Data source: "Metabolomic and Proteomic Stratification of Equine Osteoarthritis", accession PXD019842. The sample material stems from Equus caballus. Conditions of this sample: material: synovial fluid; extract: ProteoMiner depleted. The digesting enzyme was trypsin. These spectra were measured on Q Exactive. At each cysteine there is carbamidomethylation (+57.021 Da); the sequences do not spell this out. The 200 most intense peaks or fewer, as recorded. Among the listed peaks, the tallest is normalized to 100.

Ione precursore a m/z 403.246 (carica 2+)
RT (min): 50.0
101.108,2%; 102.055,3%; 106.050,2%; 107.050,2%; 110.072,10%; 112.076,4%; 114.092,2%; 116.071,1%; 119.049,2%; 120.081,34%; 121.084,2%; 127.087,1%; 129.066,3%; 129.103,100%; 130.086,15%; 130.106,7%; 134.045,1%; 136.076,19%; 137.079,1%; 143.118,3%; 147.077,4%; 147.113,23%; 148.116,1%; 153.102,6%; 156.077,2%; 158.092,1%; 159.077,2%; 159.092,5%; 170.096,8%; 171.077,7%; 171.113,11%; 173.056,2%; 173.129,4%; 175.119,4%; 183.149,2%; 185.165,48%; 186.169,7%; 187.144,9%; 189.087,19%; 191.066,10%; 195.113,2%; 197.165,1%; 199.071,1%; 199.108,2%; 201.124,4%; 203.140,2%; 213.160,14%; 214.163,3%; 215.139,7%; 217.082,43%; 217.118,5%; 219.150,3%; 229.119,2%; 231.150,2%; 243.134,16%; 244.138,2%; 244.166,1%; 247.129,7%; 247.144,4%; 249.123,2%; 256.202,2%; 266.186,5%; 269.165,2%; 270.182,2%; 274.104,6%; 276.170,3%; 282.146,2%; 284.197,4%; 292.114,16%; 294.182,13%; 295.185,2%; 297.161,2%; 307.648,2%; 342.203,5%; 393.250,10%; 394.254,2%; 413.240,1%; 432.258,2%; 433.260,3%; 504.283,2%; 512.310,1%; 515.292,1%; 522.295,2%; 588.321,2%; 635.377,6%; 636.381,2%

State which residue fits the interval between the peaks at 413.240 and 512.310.
The gap equals 99.070 and corresponds to valine (V), which has a residue mass of 99.068.

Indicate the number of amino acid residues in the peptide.
Residues: 7.

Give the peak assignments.
101.108 [imm. K] | 120.081 [imm. F] | 121.084 [imm. F 13C] | 129.103 [y1-H2O] | 130.086 [y1-NH3] | 130.106 [y1-H2O 13C] | 147.113 [y1] | 148.116 [y1 13C] | 256.202 [a3] | 266.186 [b3-H2O] | 276.170 [y2-H2O] | 284.197 [b3] | 294.182 [y2] | 295.185 [y2 13C] | 393.250 [y3] | 394.254 [y3 13C] | 413.240 [b4] | 504.283 [y4-H2O] | 512.310 [b5] | 522.295 [y4]

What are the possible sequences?
IAVQ(deam)VFK
Estimated confidence: probable

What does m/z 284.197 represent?
The identity of the m/z 284.197 peak is b3: the first 3 residues (IAV), charge 1+.